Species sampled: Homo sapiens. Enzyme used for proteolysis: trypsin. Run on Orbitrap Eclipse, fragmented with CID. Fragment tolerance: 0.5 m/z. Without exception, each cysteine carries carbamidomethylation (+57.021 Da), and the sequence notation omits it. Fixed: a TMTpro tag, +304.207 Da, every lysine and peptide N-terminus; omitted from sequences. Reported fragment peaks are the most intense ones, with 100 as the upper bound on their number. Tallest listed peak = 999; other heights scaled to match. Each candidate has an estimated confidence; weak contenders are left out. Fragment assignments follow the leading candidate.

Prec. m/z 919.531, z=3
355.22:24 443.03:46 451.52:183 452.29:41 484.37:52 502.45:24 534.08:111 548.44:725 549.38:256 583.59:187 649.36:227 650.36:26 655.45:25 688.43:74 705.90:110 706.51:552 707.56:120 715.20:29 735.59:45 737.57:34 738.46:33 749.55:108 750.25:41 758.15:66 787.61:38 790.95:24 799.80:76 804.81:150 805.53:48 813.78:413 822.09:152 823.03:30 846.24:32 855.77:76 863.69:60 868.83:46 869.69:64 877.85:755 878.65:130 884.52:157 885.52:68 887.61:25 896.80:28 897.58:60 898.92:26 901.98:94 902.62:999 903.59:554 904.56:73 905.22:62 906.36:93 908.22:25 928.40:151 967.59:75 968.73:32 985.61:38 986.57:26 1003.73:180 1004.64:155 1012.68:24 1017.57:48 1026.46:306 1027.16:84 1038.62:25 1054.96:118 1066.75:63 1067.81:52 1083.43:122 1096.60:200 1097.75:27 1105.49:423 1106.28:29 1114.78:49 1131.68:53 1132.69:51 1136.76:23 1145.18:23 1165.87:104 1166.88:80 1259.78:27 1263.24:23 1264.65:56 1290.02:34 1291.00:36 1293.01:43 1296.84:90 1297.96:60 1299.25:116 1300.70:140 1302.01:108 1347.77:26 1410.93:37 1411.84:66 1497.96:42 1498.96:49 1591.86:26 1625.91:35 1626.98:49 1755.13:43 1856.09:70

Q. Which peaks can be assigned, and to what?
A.
- y1 +K, 451.52
- y2 +P, 548.44
- y4 +GT, 706.51
- y5 +V, 805.53
- y6 +P, 902.62
- y7 +T, 1003.73
- y7++, 502.45
- y8 +Q, 1131.68
- y9 +Q, 1259.78
- y12 +MNS, 1591.86
- y13++ +V, 846.24
- b1 +K, 737.57
- b3++ +TE, 484.37
- b4 +V, 1066.75
- b4++, 534.08
- b5 +V, 1165.87
- b5++, 583.59
- b6 +M, 1296.84
- b7 +N, 1410.93
- b7++, 705.90
- b8 +S, 1497.96
- b8++, 749.55
- b9 +Q, 1625.91
- b9++, 813.78
- b10++ +Q, 877.85
- b11++ +T, 928.40
- b13++ +PV, 1026.46
- b14++ +G, 1054.96
- b15++ +T, 1105.49
- y6-H2O, 884.52
- b9-H2O++, 804.81
- y3 or b6++, 649.36
- b15-H2O++ or b15-NH3++, 1096.60
- y2 iso1, 549.38
- y4 iso1, 707.56
- y6-H2O iso1, 885.52
- y6 iso1, 903.59
- b4 iso1, 1067.81
- b5 iso1, 1166.88
- b6 iso1, 1297.96
- b8 iso1, 1498.96

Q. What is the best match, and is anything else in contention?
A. KTEVVMNSQQTPVGTPK
ID confidence: 99%
Alternative assignments: none

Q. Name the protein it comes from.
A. Paralemmin-1 (PALM, O75781), residues 131 to 147.

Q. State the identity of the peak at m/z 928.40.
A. It is b11++ at m/z 928.40: the first 11 residues (KTEVVMNSQQT), charge 2+.

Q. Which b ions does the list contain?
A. b1, b3, b4, b5, b6, b7, b8, b9, b10, b11, b13, b14 and b15.

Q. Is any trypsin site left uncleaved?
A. 1, C-terminal to K1.